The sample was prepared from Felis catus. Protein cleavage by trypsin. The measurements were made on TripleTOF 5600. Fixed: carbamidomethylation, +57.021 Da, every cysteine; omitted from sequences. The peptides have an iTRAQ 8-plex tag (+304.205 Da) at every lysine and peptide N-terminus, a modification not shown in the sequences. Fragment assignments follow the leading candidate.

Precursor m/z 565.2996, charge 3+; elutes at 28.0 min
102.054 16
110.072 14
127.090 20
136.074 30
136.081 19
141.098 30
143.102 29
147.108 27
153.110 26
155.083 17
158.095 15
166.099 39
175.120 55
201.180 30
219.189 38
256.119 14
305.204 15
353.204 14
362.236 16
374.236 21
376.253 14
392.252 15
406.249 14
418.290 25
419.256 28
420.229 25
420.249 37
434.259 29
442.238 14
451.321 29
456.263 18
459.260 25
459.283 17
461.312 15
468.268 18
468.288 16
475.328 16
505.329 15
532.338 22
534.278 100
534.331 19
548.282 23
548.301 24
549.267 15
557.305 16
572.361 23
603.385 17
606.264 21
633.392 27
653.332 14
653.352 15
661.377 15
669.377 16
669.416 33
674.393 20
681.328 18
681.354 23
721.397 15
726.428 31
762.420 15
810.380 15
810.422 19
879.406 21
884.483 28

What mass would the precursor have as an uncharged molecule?
By the relation M = (m/z − 1.00728) × 3, M is 1692.877 Da.

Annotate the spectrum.
102.054 (imm E), 158.095 (y1-NH3), 175.120 (y1), 392.252 (a1), 442.238 (y4-NH3), 459.260 (y4), 534.278 (b2), 572.361 (y5), 653.352 (a3), 669.416 (y6), 681.354 (b3), 726.428 (y7), 810.380 (b4), 879.406 (b5-H2O), 884.483 (y9)

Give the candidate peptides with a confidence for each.
DNFESAGPLANVR
ID confidence: secure, 99%

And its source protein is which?
Nitric oxide synthase 1 (NOS1, A0ABI7Z2C3), residues 900 to 912.

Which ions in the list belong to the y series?
y1, y4, y5, y6, y7 and y9.

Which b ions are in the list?
b2, b3 and b4.

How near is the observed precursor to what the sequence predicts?
The theoretical m/z is 565.2985, which gives an error of +1.9 ppm.